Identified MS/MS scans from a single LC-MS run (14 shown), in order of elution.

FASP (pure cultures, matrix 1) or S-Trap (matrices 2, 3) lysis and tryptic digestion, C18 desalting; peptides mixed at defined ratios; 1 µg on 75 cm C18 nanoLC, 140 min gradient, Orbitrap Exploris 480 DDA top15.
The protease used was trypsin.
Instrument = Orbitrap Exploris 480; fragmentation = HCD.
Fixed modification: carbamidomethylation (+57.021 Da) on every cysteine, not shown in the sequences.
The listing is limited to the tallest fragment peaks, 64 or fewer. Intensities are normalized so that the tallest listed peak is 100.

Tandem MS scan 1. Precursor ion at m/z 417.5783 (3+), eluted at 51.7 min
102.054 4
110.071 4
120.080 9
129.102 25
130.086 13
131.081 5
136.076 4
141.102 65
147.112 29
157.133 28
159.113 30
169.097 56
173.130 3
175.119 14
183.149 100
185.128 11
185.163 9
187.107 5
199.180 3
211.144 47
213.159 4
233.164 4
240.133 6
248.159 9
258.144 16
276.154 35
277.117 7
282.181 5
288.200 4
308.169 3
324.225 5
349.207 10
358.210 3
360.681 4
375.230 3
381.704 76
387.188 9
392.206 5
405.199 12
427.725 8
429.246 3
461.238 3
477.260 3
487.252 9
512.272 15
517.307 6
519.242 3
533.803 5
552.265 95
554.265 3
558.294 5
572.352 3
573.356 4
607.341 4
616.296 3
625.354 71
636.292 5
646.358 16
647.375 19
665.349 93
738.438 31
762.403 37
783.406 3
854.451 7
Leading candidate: ALLVAHETAAVR, probability 90%
Marked peaks: 102.05 is imm E, 110.07 is imm H, 157.13 is a2, 175.12 is y1, 185.13 is b2, 392.21 is y7^2+, 427.73 is y8^2+, 477.26 is y9^2+, 517.31 is y5, 533.80 is y10^2+, 646.36 is y6, 783.41 is y7, 854.45 is y8
Looks chimeric with: APIFEEK, 2+, precursor 417.22. Ions: 147.11 is y1, 169.10 is b2, 276.15 is y2, 282.18 is b3, 405.20 is y3, 429.25 is b4, 552.27 is y4, 558.29 is b5, 665.35 is y5, 762.40 is y6

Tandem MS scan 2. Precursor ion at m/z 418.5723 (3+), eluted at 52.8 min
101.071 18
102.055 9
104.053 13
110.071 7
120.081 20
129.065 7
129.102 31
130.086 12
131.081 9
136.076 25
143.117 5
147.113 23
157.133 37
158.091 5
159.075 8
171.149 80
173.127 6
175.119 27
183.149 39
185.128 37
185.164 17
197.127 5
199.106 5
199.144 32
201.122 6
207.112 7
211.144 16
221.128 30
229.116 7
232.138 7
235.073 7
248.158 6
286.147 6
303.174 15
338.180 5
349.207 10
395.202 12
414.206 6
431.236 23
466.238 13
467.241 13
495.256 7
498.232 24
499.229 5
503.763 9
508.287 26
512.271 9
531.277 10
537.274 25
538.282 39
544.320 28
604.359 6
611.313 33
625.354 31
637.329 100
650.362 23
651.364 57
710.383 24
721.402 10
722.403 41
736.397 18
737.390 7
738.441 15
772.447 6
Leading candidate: REPDLVIQGAR, probability 99%
Marked peaks: 101.07 is imm Q, 102.06 is imm E, 158.09 is y1-NH3, 175.12 is y1, 303.17 is y3, 414.21 is y4-NH3, 431.24 is y4, 498.23 is b4, 544.32 is y5, 611.31 is b5, 710.38 is b6
Looks chimeric with: PILYTTK, 2+, precursor 418.25. Ions: 147.11 is y1, 211.14 is b2, 248.16 is y2, 349.21 is y3, 512.27 is y4, 625.35 is y5, 738.44 is y6

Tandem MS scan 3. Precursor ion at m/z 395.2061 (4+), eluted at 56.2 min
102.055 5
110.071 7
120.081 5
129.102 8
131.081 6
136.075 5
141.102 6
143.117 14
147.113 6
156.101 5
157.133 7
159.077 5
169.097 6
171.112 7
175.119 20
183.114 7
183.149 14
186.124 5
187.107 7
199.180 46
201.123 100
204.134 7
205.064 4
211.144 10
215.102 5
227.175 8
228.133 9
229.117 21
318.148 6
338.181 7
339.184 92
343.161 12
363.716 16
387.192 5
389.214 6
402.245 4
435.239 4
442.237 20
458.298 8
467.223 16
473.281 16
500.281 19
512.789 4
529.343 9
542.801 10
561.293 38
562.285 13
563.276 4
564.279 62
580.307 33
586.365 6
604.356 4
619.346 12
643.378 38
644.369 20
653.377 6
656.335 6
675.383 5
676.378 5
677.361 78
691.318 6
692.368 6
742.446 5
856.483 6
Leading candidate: DIVEPGRDLGHVDR, probability 90%
Marked peaks: 102.06 is imm E, 110.07 is imm H, 175.12 is y1, 201.12 is a2, 229.12 is b2, 338.18 is y12^4+, 389.21 is y3, 561.29 is y10^2+

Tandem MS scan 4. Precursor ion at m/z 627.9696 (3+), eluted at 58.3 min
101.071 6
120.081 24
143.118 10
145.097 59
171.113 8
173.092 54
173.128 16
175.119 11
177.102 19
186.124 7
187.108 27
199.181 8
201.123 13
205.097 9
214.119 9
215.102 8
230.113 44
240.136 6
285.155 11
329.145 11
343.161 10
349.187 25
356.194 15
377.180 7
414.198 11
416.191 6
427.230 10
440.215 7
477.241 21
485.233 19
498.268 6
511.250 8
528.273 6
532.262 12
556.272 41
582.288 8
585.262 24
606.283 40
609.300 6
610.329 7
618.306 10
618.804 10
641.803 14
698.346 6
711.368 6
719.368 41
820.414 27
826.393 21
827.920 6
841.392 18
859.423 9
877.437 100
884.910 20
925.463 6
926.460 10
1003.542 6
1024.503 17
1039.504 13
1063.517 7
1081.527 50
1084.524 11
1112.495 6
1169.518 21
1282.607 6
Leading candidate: LSGGGDLLGGGGSDEGSKYR, probability 90%
Marked peaks: 173.13 is a2, 175.12 is y1, 201.12 is b2, 240.14 is b3-H2O, 582.29 is b7-H2O, 585.26 is y12^2+, 610.33 is y5, 641.80 is y13^2+, 698.35 is y14^2+, 841.39 is y18^2+, 884.91 is y19^2+, 1112.50 is y11, 1169.52 is y12, 1282.61 is y13
Looks chimeric with: TAGFGTLETNSR, 2+, precursor 627.31. Ions: 173.09 is b2, 230.11 is b3, 377.18 is b4, 477.24 is y4, 606.28 is y5, 719.37 is y6, 820.41 is y7, 877.44 is y8, 1024.50 is y9, 1081.53 is y10

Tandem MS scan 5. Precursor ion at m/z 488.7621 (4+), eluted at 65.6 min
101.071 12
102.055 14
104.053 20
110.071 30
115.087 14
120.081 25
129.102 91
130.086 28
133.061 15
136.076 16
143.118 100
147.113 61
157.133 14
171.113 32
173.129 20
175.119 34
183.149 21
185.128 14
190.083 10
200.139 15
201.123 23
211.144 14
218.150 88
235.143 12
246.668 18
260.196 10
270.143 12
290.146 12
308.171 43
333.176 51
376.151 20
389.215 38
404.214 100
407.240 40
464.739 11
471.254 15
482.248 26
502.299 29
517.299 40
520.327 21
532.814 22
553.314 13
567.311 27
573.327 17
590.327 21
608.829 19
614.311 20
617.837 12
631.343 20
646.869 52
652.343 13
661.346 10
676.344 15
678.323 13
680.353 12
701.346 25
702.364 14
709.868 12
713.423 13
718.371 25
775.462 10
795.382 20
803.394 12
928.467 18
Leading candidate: GIHVICDKPLTSNLADAK, probability 99%
Marked peaks: 110.07 is imm H, 129.10 is y1-H2O, 130.09 is y1-NH3, 143.12 is a2, 147.11 is y1, 157.13 is internal LA-CO, 171.11 is b2, 183.15 is internal PL-CO, 185.13 is internal LA, 200.14 is y2-H2O, 201.12 is y2-NH3, 211.14 is internal PL, 218.15 is y2, 308.17 is b3, 333.18 is y3, 404.21 is y4, 407.24 is b4, 517.30 is y5, 520.33 is b5, 567.31 is b10^2+, 608.83 is b11-H2O^2+, 614.31 is y6-NH3, 617.84 is b11^2+, 631.34 is y6, 652.34 is b12-H2O^2+, 661.35 is b12^2+, 680.35 is b6, 701.35 is y7-NH3, 718.37 is y7, 795.38 is b7

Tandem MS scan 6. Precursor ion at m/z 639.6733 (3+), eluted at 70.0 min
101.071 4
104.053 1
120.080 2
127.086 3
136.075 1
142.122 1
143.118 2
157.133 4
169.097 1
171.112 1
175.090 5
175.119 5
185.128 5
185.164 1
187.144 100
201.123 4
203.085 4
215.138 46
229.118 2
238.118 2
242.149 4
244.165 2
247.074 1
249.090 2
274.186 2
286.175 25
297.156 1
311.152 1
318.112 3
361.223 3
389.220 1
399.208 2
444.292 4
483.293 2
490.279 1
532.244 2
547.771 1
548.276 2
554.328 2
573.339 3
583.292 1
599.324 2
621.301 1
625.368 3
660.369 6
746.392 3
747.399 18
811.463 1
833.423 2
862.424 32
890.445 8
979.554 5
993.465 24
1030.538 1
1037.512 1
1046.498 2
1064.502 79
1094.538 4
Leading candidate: EVPSAPAQSAPASVAAPAAPK, probability 90%
Marked peaks: 101.07 is imm Q, 201.12 is a2, 229.12 is b2, 242.15 is y5^2+, 244.17 is y2, 483.29 is y5, 490.28 is y11^2+, 554.33 is y6, 625.37 is y7, 811.46 is y9, 979.55 is y11
Looks chimeric with: LAGFGSFTVSHR, 2+, precursor 639.83. Ions: 175.12 is y1, 185.13 is b2, 389.22 is b4, 399.21 is y3, 599.32 is y5, 746.39 is y6, 833.42 is y7, 890.45 is y8, 1037.51 is y9, 1094.54 is y10

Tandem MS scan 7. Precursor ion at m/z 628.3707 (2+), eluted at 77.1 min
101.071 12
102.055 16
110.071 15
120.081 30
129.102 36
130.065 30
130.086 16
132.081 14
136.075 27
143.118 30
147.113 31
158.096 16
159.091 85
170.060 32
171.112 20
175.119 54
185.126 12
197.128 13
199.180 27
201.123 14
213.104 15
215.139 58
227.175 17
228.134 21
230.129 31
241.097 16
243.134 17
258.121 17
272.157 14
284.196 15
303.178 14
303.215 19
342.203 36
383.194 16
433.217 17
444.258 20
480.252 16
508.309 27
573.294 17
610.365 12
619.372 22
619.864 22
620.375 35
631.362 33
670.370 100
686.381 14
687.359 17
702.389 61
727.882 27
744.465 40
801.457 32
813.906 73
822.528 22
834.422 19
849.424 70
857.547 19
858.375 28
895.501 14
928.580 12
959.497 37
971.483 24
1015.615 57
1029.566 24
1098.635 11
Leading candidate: LLDLVAAAADKR, probability 99%
Marked peaks: 175.12 is y1, 199.18 is a2, 227.18 is b2, 284.20 is internal LVA, 303.22 is y2, 342.20 is b3, 619.37 is p-H2O^2+, 619.86 is p-NH3^2+, 702.39 is y7, 801.46 is y8, 1029.57 is y10

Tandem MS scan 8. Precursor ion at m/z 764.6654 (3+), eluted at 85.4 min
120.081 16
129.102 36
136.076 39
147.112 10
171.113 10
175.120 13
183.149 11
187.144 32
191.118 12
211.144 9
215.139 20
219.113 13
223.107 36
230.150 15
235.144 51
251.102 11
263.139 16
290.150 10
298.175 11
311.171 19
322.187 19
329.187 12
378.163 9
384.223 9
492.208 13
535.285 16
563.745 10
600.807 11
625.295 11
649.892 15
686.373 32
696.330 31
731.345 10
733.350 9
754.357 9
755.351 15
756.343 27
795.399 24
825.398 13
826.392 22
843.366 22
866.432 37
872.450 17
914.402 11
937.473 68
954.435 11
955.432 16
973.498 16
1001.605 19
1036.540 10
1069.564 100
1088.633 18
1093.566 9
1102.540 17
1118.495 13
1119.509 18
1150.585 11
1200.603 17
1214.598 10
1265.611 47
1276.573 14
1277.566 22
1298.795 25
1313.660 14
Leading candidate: AFAANYEVQDGPDASGEM[Oxidation]FTR, probability 90%
Marked peaks: 120.08 is imm F, 136.08 is imm Y, 175.12 is y1, 191.12 is a2, 219.11 is b2, 290.15 is b3, 563.75 is y10^2+, 843.37 is y7, 914.40 is y8, 1119.51 is y11-CH4SO
Looks chimeric with: YVDGGVAAVASTDFR, 2+, precursor 764.37. Ions: 263.14 is b2, 322.19 is y2, 378.16 is b3, 492.21 is b5, 625.30 is y5, 696.33 is y6, 733.35 is b8, 795.40 is y7, 866.43 is y8, 937.47 is y9, 1036.54 is y10, 1093.57 is y11, 1150.59 is y12, 1265.61 is y13

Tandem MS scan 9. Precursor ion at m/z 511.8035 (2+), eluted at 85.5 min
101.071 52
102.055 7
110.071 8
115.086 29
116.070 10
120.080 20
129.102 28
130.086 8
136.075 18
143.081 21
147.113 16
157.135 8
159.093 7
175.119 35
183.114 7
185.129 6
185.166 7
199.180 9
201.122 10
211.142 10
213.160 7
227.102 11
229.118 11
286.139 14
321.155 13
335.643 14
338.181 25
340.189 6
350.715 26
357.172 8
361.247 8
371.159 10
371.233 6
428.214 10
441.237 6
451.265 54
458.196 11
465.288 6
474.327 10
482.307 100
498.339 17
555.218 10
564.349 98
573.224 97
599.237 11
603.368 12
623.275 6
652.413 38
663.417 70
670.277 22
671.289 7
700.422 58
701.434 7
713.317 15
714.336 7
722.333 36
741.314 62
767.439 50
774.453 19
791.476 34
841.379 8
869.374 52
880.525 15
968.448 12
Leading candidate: AALDGLPPLR, probability 99%
Marked peaks: 115.09 is a2, 143.08 is b2, 175.12 is y1, 286.14 is internal LDG, 428.21 is b5, 482.31 is y4, 652.41 is y6, 767.44 is y7, 880.53 is y8
Looks chimeric with: DDRADPAQVLLYR, 3+, precursor 511.27. Ions: 338.18 is y2, 451.27 is y3, 458.20 is b4, 564.35 is y4, 573.22 is b5, 663.42 is y5, 670.28 is b6, 741.31 is b7, 791.48 is y6, 869.37 is b8, 968.45 is b9

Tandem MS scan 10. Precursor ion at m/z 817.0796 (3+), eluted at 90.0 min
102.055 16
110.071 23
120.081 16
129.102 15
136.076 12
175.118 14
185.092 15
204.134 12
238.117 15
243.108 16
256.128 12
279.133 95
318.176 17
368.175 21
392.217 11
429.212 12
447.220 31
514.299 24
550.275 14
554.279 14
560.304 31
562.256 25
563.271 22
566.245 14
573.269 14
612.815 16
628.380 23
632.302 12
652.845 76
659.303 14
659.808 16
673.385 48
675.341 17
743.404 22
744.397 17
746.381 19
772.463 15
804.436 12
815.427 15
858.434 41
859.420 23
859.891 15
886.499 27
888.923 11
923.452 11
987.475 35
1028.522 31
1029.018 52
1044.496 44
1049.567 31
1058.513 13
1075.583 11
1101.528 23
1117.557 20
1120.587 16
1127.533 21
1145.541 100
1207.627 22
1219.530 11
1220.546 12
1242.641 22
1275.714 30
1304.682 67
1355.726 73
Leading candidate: RGSITIDDEGTPSAYNVLIENGK, probability 99%
Marked peaks: 102.06 is imm E, 129.10 is y1-H2O, 136.08 is imm Y, 185.09 is internal PS, 204.13 is y2, 238.12 is internal GTP-H2O, 256.13 is internal GTP, 318.18 is y3, 429.21 is y4-H2O, 447.22 is y4, 560.30 is y5, 573.27 is b11^2+, 628.38 is b6, 632.30 is internal PSAYNV, 652.85 is y12^2+, 673.39 is y6, 743.40 is b7, 772.46 is y7, 858.43 is b8, 886.50 is y8, 888.92 is b17^2+, 987.48 is b9, 1044.50 is b10, 1049.57 is y9, 1120.59 is y10, 1127.53 is b11-H2O, 1145.54 is b11, 1207.63 is y11, 1304.68 is y12

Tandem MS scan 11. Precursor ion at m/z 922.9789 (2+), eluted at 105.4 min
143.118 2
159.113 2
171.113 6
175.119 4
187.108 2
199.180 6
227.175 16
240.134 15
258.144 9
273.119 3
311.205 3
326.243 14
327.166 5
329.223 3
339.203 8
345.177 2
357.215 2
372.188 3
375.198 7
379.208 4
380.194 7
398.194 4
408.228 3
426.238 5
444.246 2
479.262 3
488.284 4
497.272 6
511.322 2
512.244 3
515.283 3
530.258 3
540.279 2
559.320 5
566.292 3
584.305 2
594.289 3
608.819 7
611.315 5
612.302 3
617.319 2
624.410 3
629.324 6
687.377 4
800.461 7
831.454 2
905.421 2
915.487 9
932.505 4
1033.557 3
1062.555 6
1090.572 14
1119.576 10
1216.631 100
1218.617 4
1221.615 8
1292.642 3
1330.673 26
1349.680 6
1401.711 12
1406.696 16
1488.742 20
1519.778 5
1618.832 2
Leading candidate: VASVSANPGFDLQALAER, probability 99%
Marked peaks: 143.12 is a2, 159.11 is internal SV-CO, 171.11 is b2, 175.12 is y1, 187.11 is internal SV, 240.13 is b3-H2O, 258.14 is b3, 273.12 is internal SAN, 339.20 is b4-H2O, 345.18 is internal ASVS, 357.22 is b4, 372.19 is internal VSAN, 375.20 is y3, 426.24 is b5-H2O, 444.25 is b5, 488.28 is y4, 497.27 is b6-H2O, 515.28 is b6, 530.26 is internal PGFDL, 559.32 is y5, 608.82 is y11^2+, 611.32 is b7-H2O, 612.30 is b7-NH3, 629.32 is b7, 687.38 is y6, 800.46 is y7, 915.49 is y8, 1062.56 is y9, 1119.58 is y10, 1216.63 is y11, 1330.67 is y12, 1401.71 is y13, 1488.74 is y14
Looks chimeric with: IIVLGGAMGTTTLNADAVK, 2+, precursor 923.01. Ions: 227.18 is b2, 326.24 is b3, 624.41 is b7, 831.45 is y8, 932.51 is y9, 1033.56 is y10, 1090.57 is y11, 1221.62 is y12, 1292.64 is y13, 1349.68 is y14, 1406.70 is y15, 1519.78 is y16

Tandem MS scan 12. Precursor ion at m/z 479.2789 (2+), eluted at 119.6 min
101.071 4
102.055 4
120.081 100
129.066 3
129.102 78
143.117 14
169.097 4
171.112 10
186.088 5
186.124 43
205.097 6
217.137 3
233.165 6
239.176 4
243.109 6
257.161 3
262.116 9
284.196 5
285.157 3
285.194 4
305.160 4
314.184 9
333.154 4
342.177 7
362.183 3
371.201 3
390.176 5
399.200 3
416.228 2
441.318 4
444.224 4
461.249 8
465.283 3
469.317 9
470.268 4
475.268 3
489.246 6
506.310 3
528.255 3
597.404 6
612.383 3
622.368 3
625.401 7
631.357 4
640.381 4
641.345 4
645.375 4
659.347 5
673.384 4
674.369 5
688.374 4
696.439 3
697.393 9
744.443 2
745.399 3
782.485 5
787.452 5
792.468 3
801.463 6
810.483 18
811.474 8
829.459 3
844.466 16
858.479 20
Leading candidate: IGLGVAWNK, probability 90%
Marked peaks: 129.10 is y1-H2O, 143.12 is a2, 171.11 is b2, 284.20 is b3, 470.27 is p-H2O^2+, 674.37 is y6, 697.39 is b7, 787.45 is y7, 844.47 is y8

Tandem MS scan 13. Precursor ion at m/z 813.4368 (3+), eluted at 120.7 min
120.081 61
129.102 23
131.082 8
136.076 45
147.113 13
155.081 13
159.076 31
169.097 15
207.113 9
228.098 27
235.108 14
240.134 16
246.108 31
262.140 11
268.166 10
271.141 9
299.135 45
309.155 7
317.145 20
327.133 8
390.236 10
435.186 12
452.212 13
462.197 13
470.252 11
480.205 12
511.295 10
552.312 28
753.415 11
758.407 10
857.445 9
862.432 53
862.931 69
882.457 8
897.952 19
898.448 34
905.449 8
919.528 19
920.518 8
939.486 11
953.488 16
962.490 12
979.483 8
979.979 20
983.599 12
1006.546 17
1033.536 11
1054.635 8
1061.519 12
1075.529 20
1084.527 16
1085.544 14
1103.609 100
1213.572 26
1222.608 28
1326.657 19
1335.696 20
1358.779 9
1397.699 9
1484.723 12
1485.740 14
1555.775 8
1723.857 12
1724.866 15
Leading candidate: IKDSGAEGVFAFLPSGPTTLGFVK, probability 90%
Marked peaks: 120.08 is imm F, 129.10 is y1-H2O, 147.11 is y1, 552.31 is y11^2+, 857.45 is b9, 919.53 is y9, 1006.55 is y10, 1075.53 is b11, 1103.61 is y11, 1222.61 is b12, 1335.70 is b13
Looks chimeric with: TGSAYYAPAASAIEMAESYLKDK, 3+, precursor 813.06. Ions: 159.08 is b2, 246.11 is b3, 262.14 is y2, 317.15 is b4, 390.24 is y3, 753.42 is y6, 882.46 is y7, 953.49 is y8, 1084.53 is y9, 1213.57 is y10, 1326.66 is y11, 1397.70 is y12, 1484.72 is y13, 1555.78 is y14, 1723.86 is y16

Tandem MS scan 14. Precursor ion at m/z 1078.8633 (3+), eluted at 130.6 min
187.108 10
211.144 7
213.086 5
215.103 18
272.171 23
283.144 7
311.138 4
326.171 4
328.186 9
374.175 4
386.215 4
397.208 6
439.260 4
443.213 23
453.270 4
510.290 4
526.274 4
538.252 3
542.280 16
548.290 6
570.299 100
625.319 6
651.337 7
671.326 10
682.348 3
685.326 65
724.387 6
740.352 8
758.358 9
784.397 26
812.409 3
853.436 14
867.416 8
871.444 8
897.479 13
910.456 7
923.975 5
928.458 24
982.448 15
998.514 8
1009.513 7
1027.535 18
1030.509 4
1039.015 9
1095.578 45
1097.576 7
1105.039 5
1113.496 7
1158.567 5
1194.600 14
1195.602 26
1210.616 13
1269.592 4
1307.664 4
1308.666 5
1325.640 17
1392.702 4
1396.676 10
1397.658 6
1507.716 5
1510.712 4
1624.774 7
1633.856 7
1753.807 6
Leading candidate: DVLDVESLGVMPLIENNADDPTLVDPSNPR, probability 99%
Marked peaks: 187.11 is a2, 211.14 is internal PL, 213.09 is internal DP, 215.10 is b2, 272.17 is y2, 328.19 is b3, 386.22 is y3, 443.21 is b4, 453.27 is internal PLIE, 542.28 is b5, 548.29 is y10^2+, 570.30 is y5, 671.33 is b6, 685.33 is y6, 740.35 is b7-H2O, 758.36 is b7, 784.40 is y7, 853.44 is b8-H2O, 871.44 is b8, 897.48 is y8, 910.46 is b9-H2O, 928.46 is b9, 998.51 is y9, 1009.51 is b10-H2O, 1027.54 is b10, 1030.51 is y19-NH3^2+, 1039.02 is y19^2+, 1095.58 is y10, 1158.57 is b11, 1210.62 is y11, 1325.64 is y12, 1396.68 is y13, 1510.71 is y14, 1624.77 is y15, 1753.81 is y16